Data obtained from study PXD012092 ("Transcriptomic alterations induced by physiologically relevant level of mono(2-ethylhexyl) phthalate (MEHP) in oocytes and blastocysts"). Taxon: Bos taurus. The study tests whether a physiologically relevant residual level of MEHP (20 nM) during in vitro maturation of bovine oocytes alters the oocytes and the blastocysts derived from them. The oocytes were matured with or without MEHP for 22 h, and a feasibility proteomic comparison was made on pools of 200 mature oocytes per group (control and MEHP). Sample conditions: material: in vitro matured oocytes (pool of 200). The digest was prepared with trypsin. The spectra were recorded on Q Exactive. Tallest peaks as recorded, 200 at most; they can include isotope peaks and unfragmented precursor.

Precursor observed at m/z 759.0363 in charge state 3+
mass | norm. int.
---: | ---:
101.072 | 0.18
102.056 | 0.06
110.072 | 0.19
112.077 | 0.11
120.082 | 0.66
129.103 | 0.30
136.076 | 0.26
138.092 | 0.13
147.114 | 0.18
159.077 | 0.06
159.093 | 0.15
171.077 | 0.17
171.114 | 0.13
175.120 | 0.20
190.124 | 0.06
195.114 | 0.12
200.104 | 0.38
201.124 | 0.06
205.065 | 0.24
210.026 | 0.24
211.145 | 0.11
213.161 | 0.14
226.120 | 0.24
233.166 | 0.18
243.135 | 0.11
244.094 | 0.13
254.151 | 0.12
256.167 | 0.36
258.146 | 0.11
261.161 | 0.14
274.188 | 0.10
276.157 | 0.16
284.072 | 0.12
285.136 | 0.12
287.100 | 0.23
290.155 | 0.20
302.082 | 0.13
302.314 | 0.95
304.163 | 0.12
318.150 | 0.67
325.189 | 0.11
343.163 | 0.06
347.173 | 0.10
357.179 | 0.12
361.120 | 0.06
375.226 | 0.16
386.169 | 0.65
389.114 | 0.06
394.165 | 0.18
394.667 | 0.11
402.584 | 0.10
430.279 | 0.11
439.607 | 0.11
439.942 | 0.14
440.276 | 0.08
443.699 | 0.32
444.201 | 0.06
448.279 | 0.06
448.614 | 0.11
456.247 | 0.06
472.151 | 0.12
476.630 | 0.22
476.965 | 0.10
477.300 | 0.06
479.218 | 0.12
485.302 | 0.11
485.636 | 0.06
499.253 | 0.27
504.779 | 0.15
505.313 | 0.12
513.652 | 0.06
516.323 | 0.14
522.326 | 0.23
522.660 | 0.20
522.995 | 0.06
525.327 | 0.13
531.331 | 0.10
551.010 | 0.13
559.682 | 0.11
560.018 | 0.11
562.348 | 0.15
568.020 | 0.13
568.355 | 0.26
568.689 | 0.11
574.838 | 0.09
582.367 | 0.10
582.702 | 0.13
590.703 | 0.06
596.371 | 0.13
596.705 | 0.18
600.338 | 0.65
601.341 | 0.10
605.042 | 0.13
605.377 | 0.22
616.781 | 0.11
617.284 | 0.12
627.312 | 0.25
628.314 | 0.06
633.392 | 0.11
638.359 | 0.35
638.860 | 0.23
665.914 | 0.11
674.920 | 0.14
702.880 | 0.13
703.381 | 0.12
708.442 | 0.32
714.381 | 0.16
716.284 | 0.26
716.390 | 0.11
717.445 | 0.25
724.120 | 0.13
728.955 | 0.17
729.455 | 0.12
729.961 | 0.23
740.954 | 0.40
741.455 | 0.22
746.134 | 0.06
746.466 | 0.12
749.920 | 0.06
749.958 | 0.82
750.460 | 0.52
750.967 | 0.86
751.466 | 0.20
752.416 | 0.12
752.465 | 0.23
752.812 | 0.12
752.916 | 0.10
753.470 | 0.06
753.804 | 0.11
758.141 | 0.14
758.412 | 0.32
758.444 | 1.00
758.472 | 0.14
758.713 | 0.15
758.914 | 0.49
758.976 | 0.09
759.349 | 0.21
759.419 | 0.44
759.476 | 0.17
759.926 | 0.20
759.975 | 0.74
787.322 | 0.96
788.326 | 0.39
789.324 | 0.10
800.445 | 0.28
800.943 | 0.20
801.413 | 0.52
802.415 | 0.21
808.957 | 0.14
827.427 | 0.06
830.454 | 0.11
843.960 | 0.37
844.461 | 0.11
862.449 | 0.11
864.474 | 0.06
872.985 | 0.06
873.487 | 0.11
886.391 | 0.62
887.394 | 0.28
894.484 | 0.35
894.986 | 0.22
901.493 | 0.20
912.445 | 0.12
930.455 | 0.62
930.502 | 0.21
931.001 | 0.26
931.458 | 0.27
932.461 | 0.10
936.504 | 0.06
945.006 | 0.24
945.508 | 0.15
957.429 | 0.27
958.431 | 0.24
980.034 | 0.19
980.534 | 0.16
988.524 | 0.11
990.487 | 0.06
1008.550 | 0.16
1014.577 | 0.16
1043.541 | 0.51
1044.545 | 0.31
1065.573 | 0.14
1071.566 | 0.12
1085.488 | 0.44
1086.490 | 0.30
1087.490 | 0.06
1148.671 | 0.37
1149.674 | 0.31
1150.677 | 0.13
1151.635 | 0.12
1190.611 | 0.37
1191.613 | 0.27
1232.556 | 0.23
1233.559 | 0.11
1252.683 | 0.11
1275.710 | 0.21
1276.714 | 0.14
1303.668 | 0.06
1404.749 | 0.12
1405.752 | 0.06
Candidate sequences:
* HFENGMAVAQFLESNPQVEK (99%)
Matched intensity: 29%
Bonds covered: 14 of 19
Residues the ladder does not order: H1-F2, E3-M6, P16-Q17
Identified fragments: 101.072 -> imm(Q) | 102.056 -> imm(E) | 110.072 -> imm(H) | 120.082 -> imm(F) | 129.103 -> y1-H2O | 147.114 -> y1 | 258.146 -> y2-H2O | 276.157 -> y2 | 285.136 -> b2 | 325.189 -> internal PQV | 347.173 -> internal AQF | 357.179 -> internal QVE | 375.226 -> y3 | 394.165 -> b7²⁺ | 394.667 -> b7²⁺ iso1 | 443.699 -> b8²⁺ | 444.201 -> b8²⁺ iso1 | 479.218 -> b9²⁺ | 600.338 -> y5 | 601.341 -> y5 iso1 | 616.781 -> b11²⁺ | 617.284 -> b11²⁺ iso1 | 714.381 -> y6 | 716.284 -> b6 | 787.322 -> b7 | 788.326 -> b7 iso1 | 789.324 -> b7 iso2 | 801.413 -> y7 | 802.415 -> y7 iso1 | 886.391 -> b8 | 887.394 -> b8 iso1 | 912.445 -> y8-H2O | 930.455 -> y8 | 931.458 -> y8 iso1 | 932.461 -> y8 iso2 | 957.429 -> b9 | 958.431 -> b9 iso1 | 1043.541 -> y9 | 1044.545 -> y9 iso1 | 1085.488 -> b10 | 1086.490 -> b10 iso1 | 1087.490 -> b10 iso2 | 1190.611 -> y10 | 1191.613 -> y10 iso1 | 1232.556 -> b11 | 1233.559 -> b11 iso1